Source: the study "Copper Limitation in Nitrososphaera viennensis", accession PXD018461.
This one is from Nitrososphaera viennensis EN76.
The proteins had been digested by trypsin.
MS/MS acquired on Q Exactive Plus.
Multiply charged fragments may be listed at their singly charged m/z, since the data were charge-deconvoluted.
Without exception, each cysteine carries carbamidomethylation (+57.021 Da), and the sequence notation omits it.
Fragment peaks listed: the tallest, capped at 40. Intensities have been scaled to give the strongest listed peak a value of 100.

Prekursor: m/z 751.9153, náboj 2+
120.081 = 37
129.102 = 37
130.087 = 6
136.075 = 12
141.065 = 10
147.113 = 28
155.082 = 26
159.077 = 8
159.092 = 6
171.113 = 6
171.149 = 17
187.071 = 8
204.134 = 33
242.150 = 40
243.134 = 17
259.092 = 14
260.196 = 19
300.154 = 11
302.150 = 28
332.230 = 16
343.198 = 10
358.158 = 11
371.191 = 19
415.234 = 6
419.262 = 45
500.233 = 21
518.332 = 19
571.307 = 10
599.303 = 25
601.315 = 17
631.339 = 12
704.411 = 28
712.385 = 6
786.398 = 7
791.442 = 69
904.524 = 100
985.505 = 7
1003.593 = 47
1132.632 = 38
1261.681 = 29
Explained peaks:
147.113,y1+ +K
204.134,y2+ +G
332.230,y3+ +K
419.262,y4+ +S
518.332,y5+ +V
704.411,y6+ +W
791.442,y7+ +S
904.524,y8+ +I
1003.593,y9+ +V
1132.632,y10+ +E
1261.681,y11+ +E
631.339,y11++
242.150,b3+ +AGL
371.191,b4+ +E
500.233,b5+ +E
599.303,b6+ +V
712.385,b7+ +I
985.505,b9+ +SW
129.102,y1-H2O+
130.087,y1-NH3+
343.198,a4+
571.307,a6+
171.113,internal-GL
243.134,internal-LE
259.092,internal-EE
300.154,internal-GLE
358.158,internal-EEV
159.092,W immonium
Top hit: AGLEEVISWVSKGK (almost certain)
Modifications: none
Formula: C68H111N17O21
Calculated monoisotopic mass: 1501.8140 Da
Explained intensity: 78%
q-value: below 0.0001
From protein: Putative NAD-dependent alcohol dehydrogenase (NVIE_018980, A0A060HSL0)
Protein's organism: Nitrososphaera viennensis
Neutral mass: 1501.816 Da
Order not fixed by the main ion series: A1-L3